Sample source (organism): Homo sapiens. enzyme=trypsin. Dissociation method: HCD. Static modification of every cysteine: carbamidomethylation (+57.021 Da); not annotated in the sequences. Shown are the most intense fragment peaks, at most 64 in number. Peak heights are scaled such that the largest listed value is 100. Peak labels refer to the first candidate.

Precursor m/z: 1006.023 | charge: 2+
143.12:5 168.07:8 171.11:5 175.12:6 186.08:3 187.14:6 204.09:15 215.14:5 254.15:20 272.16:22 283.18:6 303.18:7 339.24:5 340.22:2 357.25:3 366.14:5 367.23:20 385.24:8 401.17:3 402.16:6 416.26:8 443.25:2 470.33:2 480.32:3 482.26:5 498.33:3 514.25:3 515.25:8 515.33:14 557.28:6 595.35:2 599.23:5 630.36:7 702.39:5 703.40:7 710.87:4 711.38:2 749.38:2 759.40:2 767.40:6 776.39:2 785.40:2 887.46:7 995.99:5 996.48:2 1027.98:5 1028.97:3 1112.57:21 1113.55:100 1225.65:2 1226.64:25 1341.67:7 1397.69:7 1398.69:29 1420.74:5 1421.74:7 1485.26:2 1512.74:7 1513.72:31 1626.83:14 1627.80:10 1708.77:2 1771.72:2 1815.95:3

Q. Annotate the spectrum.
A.
m/z 175.12: y1 +R
m/z 303.18: y2 +Q
m/z 416.26: y3 +L
m/z 515.33: y4 +V
m/z 630.36: y5 +N[Deamidated]
m/z 759.40: y6 +E
m/z 887.46: y7 +Q
m/z 1113.55: y9 +PE
m/z 557.28: y9^2
m/z 1226.64: y10 +L
m/z 1341.67: y11 +D
m/z 1398.69: y12 +G
m/z 1513.72: y13 +D
m/z 171.11: b2 +GL
m/z 272.16: b3 +T
m/z 385.24: b4 +L
m/z 498.33: b5 +L
m/z 785.40: b8 +DGD
m/z 254.15: b3-18
m/z 367.23: b4-18
m/z 480.32: b5-18
m/z 595.35: b6-18
m/z 767.40: b8-18
m/z 143.12: a2
m/z 357.25: a4
m/z 470.33: a5
m/z 187.14: int(LT-28)
m/z 215.14: int(LT)
m/z 401.17: int(LDGD)
m/z 443.25: int(TLLD)
m/z 599.23: int(PEQEN[Deamidated])

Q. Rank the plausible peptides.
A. GLTLLDGDLPEQEN[Deamidated]VLQR [firm, 99%]

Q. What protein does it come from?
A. Perilipin-1 (PLIN1, O60240), residues 6 to 23.

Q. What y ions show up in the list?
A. y1, y2, y3, y4, y5, y6, y7, y9, y10, y11, y12 and y13.

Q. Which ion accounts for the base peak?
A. m/z 1113.55 is identified as y9, representing the last 9 residues (PEQENVLQR), charge 1+.